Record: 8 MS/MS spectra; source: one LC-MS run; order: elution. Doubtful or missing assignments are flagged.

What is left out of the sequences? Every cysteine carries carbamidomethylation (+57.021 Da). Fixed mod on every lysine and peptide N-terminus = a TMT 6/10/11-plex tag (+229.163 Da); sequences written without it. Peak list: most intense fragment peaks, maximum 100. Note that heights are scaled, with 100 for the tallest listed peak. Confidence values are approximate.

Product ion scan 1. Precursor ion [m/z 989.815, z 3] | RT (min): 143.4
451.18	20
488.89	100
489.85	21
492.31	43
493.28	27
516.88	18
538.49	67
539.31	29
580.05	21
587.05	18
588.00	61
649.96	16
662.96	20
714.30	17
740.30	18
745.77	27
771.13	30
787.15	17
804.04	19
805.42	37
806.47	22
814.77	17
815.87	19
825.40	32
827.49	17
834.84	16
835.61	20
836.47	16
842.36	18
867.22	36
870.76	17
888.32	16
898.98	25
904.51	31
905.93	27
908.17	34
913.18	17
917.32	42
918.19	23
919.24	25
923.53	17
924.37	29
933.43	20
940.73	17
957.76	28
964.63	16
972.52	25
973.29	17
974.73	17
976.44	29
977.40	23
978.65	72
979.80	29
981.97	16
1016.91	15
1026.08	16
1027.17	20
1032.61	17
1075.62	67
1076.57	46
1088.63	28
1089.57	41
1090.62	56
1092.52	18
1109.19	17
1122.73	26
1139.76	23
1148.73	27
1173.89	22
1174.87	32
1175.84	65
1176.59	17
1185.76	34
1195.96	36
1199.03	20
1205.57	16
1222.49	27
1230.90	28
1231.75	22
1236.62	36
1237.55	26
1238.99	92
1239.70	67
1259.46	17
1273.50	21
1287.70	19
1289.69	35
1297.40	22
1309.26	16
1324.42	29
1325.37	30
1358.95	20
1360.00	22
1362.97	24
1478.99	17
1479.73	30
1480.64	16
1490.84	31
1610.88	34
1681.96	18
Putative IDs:
1) FN(deam)AQNNGVVLAMNQFGDLSHEEFR	50%
2) FNAQNN(deam)GVVLAMNQFGDLSHEEFR	25%
3) FNAQN(deam)NGVVLAMNQFGDLSHEEFR	15%
Organism: Paratrimastix pyriformis; Observed mass: 2966.423 Da
Explained peaks (first sequence):
1238.99,y22²⁺
1075.62,b8
1076.57,b8 isotope
492.31,b2
917.32,y7
1089.57,y9
805.42,b5 or y13²⁺
1236.62,y10
1185.76,b20-H2O²⁺
976.44,b7
1237.55,y10 isotope
918.19,y7 isotope
451.18,y3
1287.70,b10
516.88,y8²⁺
1032.61,y8
1259.46,b21²⁺
1026.08,b17²⁺

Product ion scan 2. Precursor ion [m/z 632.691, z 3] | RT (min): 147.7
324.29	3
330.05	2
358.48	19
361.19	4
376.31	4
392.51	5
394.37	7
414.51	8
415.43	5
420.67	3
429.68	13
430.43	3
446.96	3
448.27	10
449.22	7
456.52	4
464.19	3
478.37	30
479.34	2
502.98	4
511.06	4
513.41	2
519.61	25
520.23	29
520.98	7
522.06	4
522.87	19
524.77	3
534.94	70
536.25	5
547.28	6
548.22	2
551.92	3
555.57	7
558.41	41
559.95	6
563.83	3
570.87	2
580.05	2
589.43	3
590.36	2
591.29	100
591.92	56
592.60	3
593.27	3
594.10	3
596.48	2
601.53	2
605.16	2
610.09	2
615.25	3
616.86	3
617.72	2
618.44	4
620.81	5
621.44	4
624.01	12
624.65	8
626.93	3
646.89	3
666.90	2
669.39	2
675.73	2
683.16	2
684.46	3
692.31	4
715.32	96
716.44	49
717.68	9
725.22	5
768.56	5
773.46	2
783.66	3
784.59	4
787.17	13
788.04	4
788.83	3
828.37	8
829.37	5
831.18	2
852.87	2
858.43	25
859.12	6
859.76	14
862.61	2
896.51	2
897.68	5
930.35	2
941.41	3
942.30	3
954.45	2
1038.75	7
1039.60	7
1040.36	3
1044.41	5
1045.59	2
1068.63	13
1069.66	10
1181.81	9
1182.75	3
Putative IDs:
1) PSPFEAPLLPAVSWR	99%
Elemental formula: C88[13C]4H139N20[15N]O22; Organism: Paratrimastix pyriformis; Observed mass: 1895.051 Da
Explained peaks:
591.29,b9²⁺
715.32,y6
534.94,b8²⁺
716.44,y6 isotope
478.37,b7²⁺
520.23,y9²⁺
858.43,b6
358.48,y6²⁺
429.68,b6²⁺
1068.63,b8
1069.66,b8 isotope
448.27,y3
1181.81,b9
1038.75,y9
547.28,y4
618.44,y5
361.19,y2
1182.75,b9 isotope
548.22,y4 isotope

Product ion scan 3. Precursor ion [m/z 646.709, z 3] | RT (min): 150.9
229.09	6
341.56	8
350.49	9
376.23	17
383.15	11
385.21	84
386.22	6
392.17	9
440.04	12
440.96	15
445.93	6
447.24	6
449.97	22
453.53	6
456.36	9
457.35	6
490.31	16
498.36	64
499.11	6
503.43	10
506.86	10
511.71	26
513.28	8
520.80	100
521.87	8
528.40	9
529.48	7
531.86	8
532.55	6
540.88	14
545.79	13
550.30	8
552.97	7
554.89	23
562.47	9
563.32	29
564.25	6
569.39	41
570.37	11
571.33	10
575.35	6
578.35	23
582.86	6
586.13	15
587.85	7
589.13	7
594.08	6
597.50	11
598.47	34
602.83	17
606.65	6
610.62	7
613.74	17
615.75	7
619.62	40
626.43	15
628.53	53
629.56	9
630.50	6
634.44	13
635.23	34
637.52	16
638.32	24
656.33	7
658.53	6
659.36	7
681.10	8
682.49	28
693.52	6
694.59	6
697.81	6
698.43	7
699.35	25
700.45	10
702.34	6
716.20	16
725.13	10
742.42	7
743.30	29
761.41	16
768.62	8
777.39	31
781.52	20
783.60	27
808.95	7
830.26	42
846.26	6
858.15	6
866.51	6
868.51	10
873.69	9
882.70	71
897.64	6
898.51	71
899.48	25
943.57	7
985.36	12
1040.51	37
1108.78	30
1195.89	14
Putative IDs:
1) LLILTDPLSDN(deam)QPIR	65%
2) LLILTDPLSDNQ(deam)PIR	30%
Organism: Paratrimastix pyriformis; Observed mass: 1937.105 Da
Explained peaks (first sequence):
520.80,y9²⁺
385.21,y3
898.51,b6
882.70,b14²⁺
498.36,b7²⁺
628.53,y11²⁺ or y5
830.26,y7
569.39,b3
1040.51,y9
598.47,b9²⁺
777.39,b12²⁺
1108.78,b8
743.30,y6
682.49,b4
783.60,b5
899.48,b6 isotope
578.35,y10²⁺
554.89,b8²⁺
545.79,b8-H2O²⁺
570.37,b3 isotope
873.69,b14-H2O²⁺
456.36,b2
513.28,y4
943.57,y8
386.22,y3 isotope

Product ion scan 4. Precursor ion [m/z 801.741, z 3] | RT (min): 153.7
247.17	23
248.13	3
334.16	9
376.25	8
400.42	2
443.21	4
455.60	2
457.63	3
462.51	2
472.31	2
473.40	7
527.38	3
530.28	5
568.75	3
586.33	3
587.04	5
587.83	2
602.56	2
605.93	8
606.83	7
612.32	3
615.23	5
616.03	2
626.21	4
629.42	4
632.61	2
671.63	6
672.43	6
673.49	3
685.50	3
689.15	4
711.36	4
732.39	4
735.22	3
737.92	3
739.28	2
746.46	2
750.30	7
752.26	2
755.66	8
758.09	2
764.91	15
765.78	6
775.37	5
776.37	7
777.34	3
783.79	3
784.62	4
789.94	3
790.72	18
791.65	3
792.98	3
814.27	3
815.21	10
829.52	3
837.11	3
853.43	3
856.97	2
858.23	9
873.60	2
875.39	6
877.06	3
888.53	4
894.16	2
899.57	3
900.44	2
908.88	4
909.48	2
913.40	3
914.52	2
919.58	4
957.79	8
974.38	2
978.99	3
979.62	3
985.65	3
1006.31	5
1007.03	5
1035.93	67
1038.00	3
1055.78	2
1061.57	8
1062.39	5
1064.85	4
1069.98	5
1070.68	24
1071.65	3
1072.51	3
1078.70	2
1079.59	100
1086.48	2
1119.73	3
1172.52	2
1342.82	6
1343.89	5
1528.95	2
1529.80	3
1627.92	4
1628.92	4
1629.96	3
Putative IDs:
1) LSAGGPETETGLWVSQNISPM	90%
Elemental formula: C102[13C]4H168N25[15N]O35S; Organism: Paratrimastix pyriformis; Observed mass: 2402.201 Da; Termini: one end was not made by the enzyme
Explained peaks:
1035.93,b18²⁺
247.17,y2
764.91,b13²⁺
334.16,y3
858.23,b15²⁺
755.66,b13-H2O²⁺
1061.57,y9
776.37,y7
473.40,a3
875.39,y8
1342.82,b12
1343.89,b12 isotope
1062.39,y9 isotope
1628.92,b14 isotope
1627.92,b14
777.34,y7 isotope
1172.52,b10

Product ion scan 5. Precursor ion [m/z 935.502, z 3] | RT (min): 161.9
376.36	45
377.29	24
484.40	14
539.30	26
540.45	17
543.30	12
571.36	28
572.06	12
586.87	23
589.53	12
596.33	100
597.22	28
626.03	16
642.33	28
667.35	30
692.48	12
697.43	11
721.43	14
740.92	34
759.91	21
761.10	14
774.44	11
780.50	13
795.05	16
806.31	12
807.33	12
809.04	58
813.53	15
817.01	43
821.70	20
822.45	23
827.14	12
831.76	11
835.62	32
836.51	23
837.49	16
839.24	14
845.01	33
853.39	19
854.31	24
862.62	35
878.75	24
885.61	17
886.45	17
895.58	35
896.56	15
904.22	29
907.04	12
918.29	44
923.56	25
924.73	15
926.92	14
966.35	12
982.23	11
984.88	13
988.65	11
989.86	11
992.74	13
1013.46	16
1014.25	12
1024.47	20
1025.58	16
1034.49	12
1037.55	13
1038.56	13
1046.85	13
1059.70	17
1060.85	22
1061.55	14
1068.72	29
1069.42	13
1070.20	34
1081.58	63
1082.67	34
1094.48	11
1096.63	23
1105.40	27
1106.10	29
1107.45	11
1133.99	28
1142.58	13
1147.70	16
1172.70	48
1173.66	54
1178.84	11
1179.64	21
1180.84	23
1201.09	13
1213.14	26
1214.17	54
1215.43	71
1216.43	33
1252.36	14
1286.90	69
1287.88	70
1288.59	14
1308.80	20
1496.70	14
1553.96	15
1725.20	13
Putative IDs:
1) DLIAGQ(deam)CALNPLGGLGEDLAGYK	90%
Elemental formula: C118[13C]8H204N28[15N]2O39S; Organism: Paratrimastix pyriformis; Observed mass: 2803.484 Da
Explained peaks:
596.33,y3
1215.43,b22²⁺
1287.88,b10 isotope
1286.90,b10
1081.58,y8
1172.70,b9
376.36,y1
817.01,y14²⁺
895.58,y6
862.62,b15²⁺
1082.67,y8 isotope
667.35,y4
571.36,b3
642.33,b4
597.22,y3 isotope
1133.99,b21²⁺
1105.40,b20²⁺
539.30,y2
759.91,y13²⁺
1024.47,y7
1308.80,y11
1059.70,b8
1025.58,y7 isotope
1553.96,b13
896.56,y6 isotope
1496.70,b12
780.50,y5
806.31,b14²⁺
692.48,b11²⁺
988.65,b7

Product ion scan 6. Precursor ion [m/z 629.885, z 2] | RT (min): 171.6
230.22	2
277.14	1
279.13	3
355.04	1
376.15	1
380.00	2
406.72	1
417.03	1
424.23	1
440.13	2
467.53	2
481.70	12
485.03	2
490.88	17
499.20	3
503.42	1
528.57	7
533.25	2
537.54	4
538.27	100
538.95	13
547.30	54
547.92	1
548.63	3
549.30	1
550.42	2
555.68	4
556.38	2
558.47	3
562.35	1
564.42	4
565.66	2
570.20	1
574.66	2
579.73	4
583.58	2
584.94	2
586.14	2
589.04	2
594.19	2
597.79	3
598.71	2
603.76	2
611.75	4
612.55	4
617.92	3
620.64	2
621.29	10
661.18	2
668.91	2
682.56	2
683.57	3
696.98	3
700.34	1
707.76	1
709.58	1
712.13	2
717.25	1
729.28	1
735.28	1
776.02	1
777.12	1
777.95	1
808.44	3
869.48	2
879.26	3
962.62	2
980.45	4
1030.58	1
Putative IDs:
1) APSLPIATLF	75%
Observed mass: 1257.755 Da
Explained peaks:
980.45,b8
564.42,y5
279.13,y2
808.44,b6
485.03,b3

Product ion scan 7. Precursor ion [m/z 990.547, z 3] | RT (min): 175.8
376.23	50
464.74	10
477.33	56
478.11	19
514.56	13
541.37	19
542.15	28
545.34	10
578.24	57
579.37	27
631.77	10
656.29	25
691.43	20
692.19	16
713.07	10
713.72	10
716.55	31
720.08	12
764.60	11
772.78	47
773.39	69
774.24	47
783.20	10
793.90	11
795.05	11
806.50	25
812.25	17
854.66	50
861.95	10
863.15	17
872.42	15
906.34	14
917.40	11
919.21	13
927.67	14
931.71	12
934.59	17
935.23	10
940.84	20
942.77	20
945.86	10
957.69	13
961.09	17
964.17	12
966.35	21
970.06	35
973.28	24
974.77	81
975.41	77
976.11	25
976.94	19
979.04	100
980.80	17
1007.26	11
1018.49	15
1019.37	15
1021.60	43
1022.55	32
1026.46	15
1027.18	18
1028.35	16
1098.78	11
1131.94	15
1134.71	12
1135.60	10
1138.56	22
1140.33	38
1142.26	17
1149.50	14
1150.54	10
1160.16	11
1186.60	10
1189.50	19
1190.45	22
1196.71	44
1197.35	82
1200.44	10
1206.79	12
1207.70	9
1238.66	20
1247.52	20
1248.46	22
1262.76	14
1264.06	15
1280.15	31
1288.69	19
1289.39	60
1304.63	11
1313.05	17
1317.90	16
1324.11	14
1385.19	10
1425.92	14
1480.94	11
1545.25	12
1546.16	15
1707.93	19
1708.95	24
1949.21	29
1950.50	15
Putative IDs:
1) VLVN(deam)GVDVYQNLYQLSQDITTK	95%
Elemental formula: C128[13C]8H219N29[15N]2O42; Organism: Paratrimastix pyriformis; Observed mass: 2968.619 Da
Explained peaks:
974.77,b15²⁺
773.39,b12²⁺
578.24,y3
477.33,y2
376.23,y1
854.66,b13²⁺
1196.71,b19²⁺
1021.60,y7
1140.33,b18²⁺
1022.55,y7 isotope
716.55,b11²⁺
1949.21,b15
579.37,y3 isotope
656.29,b4
806.50,y5
1708.95,b13 isotope
691.43,y4
541.37,b3
1707.93,b13
1288.69,b21-H2O²⁺
934.59,y6
1018.49,b16²⁺
1026.46,b8
1425.92,y10
927.67,b7
1262.76,y9
1134.71,y8
1135.60,y8 isotope

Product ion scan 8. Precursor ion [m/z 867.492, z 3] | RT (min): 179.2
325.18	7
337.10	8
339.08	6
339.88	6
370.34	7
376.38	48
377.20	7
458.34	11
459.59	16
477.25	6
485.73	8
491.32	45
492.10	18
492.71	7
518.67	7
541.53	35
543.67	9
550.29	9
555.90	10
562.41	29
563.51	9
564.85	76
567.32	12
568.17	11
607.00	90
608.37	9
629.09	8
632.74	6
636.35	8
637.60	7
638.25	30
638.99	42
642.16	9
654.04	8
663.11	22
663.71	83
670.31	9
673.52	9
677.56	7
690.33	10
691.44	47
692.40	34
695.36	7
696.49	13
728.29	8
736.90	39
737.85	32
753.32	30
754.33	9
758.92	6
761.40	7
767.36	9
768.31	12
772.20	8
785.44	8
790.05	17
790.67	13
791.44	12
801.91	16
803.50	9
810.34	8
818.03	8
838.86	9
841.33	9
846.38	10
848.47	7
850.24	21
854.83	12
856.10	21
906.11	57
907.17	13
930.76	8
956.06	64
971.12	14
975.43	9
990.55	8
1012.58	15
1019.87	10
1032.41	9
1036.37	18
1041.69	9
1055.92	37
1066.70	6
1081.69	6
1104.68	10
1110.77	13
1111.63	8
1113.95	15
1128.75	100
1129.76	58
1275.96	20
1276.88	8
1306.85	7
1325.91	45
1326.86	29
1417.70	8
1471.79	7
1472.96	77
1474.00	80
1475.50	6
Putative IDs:
1) IDPN(deam)SLTQLLFPQLVEADK	75%
2) IDPNSLTQ(deam)LLFPQLVEADK	20%
Organism: Paratrimastix pyriformis; Observed mass: 2599.454 Da
Explained peaks (first sequence):
1128.75,y8
607.00,b9²⁺
663.71,b10²⁺
1474.00,b11 isotope
1472.96,b11
564.85,y8²⁺
906.11,b14²⁺
376.38,y1
691.44,y4
491.32,y2
1325.91,b10
736.90,b11²⁺
1055.92,b17²⁺
638.25,y9²⁺
1326.86,b10 isotope
562.41,y3
790.67,y5
458.34,b2
563.51,y3 isotope
670.31,b4
785.44,b12²⁺
377.20,y1 isotope
1081.69,b8-H2O

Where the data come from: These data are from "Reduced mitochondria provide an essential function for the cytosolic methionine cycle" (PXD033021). The sample was taken from Paratrimastix pyriformis. Conditions of this sample: material: cells; tmt channels: differential centrifugation subcellular fractions (LOPIT). Enzyme: trypsin. Acquired on Orbitrap Fusion with CID. Low-resolution MS/MS; allow 0.5 m/z on fragment masses.